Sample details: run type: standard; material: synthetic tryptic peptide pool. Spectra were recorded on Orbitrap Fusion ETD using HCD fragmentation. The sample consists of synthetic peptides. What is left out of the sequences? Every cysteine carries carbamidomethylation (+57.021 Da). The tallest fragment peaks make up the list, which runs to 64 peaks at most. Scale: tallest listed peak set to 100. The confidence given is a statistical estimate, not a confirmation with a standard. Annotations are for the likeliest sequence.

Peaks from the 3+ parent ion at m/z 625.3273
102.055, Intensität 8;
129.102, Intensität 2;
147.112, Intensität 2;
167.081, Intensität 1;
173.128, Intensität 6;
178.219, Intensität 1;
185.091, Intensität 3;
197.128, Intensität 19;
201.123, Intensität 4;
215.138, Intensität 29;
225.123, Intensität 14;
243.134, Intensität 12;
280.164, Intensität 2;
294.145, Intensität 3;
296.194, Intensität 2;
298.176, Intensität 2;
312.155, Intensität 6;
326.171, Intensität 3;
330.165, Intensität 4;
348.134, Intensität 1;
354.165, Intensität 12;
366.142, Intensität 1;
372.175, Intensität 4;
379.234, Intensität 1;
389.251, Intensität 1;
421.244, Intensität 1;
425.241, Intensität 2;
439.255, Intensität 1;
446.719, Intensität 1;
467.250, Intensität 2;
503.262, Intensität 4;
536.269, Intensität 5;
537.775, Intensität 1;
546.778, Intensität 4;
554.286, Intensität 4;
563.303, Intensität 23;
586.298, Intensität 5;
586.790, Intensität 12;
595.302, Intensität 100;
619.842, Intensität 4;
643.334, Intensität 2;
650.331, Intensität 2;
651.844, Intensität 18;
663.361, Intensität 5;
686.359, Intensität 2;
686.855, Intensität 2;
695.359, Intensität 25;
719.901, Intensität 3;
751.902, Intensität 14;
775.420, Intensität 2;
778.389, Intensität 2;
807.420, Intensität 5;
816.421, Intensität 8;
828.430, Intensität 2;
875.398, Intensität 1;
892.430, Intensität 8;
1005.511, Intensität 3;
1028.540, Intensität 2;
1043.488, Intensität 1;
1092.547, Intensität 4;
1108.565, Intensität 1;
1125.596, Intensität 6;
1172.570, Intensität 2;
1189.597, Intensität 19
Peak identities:
- 147.112: y1 +K
- 389.251: y3 +NK
- 650.331: y5 +NM(ox)
- 778.389: y6 +Q
- 892.430: y7 +N
- 446.719: y7²⁺
- 1005.511: y8 +L
- 503.262: y8²⁺
- 1092.547: y9 +S
- 546.778: y9²⁺
- 1189.597: y10 +P
- 595.302: y10²⁺
- 651.844: y11²⁺ +L
- 695.359: y12²⁺ +S
- 751.902: y13²⁺ +L
- 816.421: y14²⁺ +E
- 243.134: b2 +EL
- 372.175: b3 +E
- 129.102: y1-H2O
- 828.430: y7-CH4SO
- 875.398: y7-NH3
- 1028.540: y9-CH4SO
- 537.775: y9-H2O²⁺
- 1125.596: y10-CH4SO
- 1172.570: y10-NH3
- 563.303: y10-CH4SO²⁺
- 586.298: y10-H2O²⁺
- 586.790: y10-NH3²⁺
- 619.842: y11-CH4SO²⁺
- 643.334: y11-NH3²⁺
- 663.361: y12-CH4SO²⁺
- 686.359: y12-H2O²⁺
- 719.901: y13-CH4SO²⁺
- 807.420: y14-H2O²⁺
- 225.123: b2-H2O
- 354.165: b3-H2O
- 467.250: b4-H2O
- 554.286: b5-H2O
- 102.055: a1
- 215.138: a2
- 167.081: internal PS-H2O
- 173.128: internal LS-CO
- 185.091: internal PS
- 201.123: internal LS
- 280.164: internal SLP-H2O
- 298.176: internal SLP
- 312.155: internal ELS-H2O
- 330.165: internal ELS
- 686.855: y12-H2O²⁺ 13C
Putative peptide: ELELSLPSLNQNM(ox)NKK [near certain, 99%]
PTMs: oxidation on M13
Theoretical neutral mass: 1872.9615 Da
Explained intensity: 90%
Neutral mass: 1872.960 Da
Order taken from the database: E1-L2, N12-M13, N14-K15